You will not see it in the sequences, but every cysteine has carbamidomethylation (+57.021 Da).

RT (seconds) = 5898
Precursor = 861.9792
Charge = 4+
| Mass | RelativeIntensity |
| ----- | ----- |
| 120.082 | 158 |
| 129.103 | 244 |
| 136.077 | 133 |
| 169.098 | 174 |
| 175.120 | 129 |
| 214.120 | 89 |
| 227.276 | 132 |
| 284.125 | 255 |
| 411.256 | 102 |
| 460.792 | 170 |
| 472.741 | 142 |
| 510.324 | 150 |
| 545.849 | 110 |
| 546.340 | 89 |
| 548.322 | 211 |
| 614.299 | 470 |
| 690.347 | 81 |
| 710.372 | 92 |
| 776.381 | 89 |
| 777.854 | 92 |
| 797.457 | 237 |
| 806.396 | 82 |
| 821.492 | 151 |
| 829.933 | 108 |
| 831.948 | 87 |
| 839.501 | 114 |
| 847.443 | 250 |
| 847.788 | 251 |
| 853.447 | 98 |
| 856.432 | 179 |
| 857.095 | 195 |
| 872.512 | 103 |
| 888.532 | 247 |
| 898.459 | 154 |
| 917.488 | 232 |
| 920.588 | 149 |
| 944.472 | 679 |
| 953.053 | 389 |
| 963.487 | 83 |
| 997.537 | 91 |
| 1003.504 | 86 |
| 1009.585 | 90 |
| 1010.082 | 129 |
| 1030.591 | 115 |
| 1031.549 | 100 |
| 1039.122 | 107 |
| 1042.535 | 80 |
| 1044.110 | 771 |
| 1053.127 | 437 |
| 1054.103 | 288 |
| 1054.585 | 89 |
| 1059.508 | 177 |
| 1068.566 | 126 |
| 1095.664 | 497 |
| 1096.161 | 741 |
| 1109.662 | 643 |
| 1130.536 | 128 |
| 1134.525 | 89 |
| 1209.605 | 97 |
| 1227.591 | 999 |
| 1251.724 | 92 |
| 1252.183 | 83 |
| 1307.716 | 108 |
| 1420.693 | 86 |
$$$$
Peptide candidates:
1. ARLGGIPVGVVAVETRTVELSIPADPANLDSEAK (prob. 90%)
Calculated monoisotopic mass: 3443.8624 Da
Error: +7.3 ppm
Intensity explained: 45%
Bonds covered: 11 of 33
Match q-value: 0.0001
Protein: Acetyl-CoA carboxylase 1 (ACACA, Q13085)
Protein positions: 1976-2009
Observed mass: 3443.888 Da
Order not fixed by the main ion series: A1-G5, I6-G9, A12-V18, L20-I22, P26-A27, N28-K34
Peak assignments: 1227.591 -> y12 | 1044.110 -> b21-H2O 2+ | 944.472 -> y9 | 1109.662 -> b22 2+ | 614.299 -> y12 2+ | 953.053 -> b19 2+ | 284.125 -> int PAD | 888.532 -> b18 2+ | 129.103 -> y1-H2O | 1059.508 -> y10 | 169.098 -> int PA | 460.792 -> b10 2+ | 510.324 -> b11 2+ | 472.741 -> y9 2+ | 1130.536 -> y11 | 411.256 -> b9 2+ | 997.537 -> y29 3+ | 776.381 -> y7

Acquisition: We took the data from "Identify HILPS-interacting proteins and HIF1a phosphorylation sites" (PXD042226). Sample from Homo sapiens. Sample conditions: material: RNA pull-down eluate; treatment: bait: biotinylated sense HILPS RNA. Protease used: trypsin. The fragmentation method was HCD, and the measurements were made on Q Exactive.